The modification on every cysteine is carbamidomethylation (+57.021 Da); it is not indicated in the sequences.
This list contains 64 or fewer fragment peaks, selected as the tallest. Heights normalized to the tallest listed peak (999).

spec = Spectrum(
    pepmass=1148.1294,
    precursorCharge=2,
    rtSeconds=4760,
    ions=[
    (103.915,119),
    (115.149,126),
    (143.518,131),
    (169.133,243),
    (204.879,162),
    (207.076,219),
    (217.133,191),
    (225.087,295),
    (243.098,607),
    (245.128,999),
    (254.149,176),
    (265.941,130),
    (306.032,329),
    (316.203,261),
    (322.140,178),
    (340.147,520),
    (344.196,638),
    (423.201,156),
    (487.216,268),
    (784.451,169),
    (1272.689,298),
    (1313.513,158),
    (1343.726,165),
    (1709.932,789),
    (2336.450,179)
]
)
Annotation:
217.133	internal PF-CO
225.087	b2-H2O
243.098	b2
245.128	internal PF
254.149	internal PVG
322.140	b3-H2O
340.147	b3
344.196	internal PFV
487.216	b4
1272.689	y12
1343.726	y13
Peptide: (ac)-EAPFVPVGIAGFAAIVAYGLYK
Reliability: 0.40
Close rivals: none found
Observed mass: 2294.244 Da

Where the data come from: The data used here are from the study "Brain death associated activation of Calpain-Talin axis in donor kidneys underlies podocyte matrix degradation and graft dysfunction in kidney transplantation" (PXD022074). The sample under study is from Homo sapiens. Experimental condition: run type: fraction series; material: kidney cortex biopsy, pooled; fraction: gel slice 23. Cleaved with trypsin. The experiment used Q Exactive HF as its mass spectrometer.